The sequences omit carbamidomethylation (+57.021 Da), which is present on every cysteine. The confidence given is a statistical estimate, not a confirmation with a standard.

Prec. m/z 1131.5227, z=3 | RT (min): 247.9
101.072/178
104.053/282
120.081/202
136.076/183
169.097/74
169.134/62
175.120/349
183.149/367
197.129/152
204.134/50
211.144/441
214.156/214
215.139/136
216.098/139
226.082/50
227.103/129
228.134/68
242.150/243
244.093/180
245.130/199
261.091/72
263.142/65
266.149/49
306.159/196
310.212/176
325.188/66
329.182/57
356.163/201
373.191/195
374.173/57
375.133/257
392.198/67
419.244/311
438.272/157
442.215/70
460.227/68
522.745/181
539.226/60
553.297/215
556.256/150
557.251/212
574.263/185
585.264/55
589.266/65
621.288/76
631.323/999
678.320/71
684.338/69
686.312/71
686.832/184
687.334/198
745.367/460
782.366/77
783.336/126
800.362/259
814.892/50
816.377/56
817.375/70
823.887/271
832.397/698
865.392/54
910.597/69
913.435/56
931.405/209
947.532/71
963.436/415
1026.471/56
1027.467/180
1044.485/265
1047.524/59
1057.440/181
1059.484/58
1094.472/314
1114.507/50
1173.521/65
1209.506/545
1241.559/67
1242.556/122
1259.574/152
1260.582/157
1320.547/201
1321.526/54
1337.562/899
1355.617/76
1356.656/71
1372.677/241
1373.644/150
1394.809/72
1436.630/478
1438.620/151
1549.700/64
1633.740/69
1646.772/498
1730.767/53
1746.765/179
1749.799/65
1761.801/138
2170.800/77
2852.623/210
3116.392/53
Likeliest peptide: QLMSNPEMLSQIMENPLVQDMMSNPDLMR (prob. 99%)
Monoisotopic mass: 3391.5413 Da | Precursor error: +1.5 ppm | Intensity explained: 75% | Bonds covered: 21 of 28 | Source protein: Ubiquilin-4 (UBQLN4, Q9NRR5) | Location: 188-216 | Neutral mass: 3391.546 Da | Order not shown by the fragments: Q1-L2, P6-E7, S10-Q11, I12-N15, P25-D26
Assigned peaks: 631.323 y5; 1337.562 y11; 832.397 y7; 1209.506 y10; 1646.772 y14; 1436.630 y12; 745.367 y6; 211.144 internal-PL; 963.436 y8; 183.149 internal-PL-CO; 175.120 y1; 1094.472 y9; 419.244 y3; 104.053 M immonium; 823.887 y14²⁺; 1044.485 b9; 800.362 b7; 375.133 internal-MEN; 242.150 b2; 553.297 internal-PLVQD; 214.156 a2; 931.405 b8; 1320.547 y11-NH3; 356.163 b3-NH3; 245.130 internal-LM; 306.159 y2; 373.191 b3; 574.263 b5; 244.093 internal-EN; 1027.467 b9-NH3; 1746.765 b15; 101.072 a1; 310.212 internal-PLV; 1260.582 b11 M+1; 438.272 internal-PLVQ; 1259.574 b11; 556.256 b5-H2O; 216.098 internal-SQ; 227.103 internal-PE; 783.336 b7-NH3; 1242.556 b11-NH3; 1355.617 b12-NH3; 261.091 internal-EM; 442.215 b4-H2O; 684.338 internal-PLVQDM; 460.227 b4; 228.134 internal-VQ; 1241.559 b11-H2O; 325.188 internal-NPL; 1549.700 y13; 539.226 y9-NH3²⁺; 329.182 internal-LSQ; 374.173 internal-EML; 1026.471 b9-H2O; 226.082 internal-EN-H2O; 814.892 y14-H2O²⁺

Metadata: Sample source (organism): Homo sapiens. Sample conditions: material: cell line; strain: TOV112DR. The peptides come from proteins digested with trypsin. Fragmentation type: HCD.